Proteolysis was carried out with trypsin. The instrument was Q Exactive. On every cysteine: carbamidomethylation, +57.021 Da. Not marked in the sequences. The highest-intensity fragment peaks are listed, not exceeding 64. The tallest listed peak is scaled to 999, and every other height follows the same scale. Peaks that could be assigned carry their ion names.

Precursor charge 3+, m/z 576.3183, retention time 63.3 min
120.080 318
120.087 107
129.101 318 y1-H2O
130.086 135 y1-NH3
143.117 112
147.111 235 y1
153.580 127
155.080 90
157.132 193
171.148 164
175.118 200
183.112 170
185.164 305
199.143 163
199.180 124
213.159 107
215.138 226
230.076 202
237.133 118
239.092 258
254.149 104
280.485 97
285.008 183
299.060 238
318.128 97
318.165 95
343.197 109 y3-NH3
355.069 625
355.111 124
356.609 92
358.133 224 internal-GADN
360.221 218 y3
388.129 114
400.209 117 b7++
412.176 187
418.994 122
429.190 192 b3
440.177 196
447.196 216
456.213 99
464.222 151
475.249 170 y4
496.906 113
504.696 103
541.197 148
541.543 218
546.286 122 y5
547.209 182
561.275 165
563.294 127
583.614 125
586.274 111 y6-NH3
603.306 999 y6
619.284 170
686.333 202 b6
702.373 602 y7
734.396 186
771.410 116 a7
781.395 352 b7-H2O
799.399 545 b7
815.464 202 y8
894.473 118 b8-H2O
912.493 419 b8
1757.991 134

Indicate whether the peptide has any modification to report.
The answer is no.

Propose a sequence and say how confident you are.
QYHVGTLILVGADNVK [confident, 99%]

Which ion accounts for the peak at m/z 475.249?
m/z 475.249 corresponds to y4, i.e. the last 4 residues (DNVK), charge 1+.

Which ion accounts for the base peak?
m/z: 603.306 | Ion: y6 | Description: the last 6 residues (GADNVK), charge 1+

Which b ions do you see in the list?
b3, b6, b7 and b8.

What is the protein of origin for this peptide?
Plastocyanin-like domain-containing protein (NITMOv2_3660, A0A0K2GHG0), residues 880 to 895.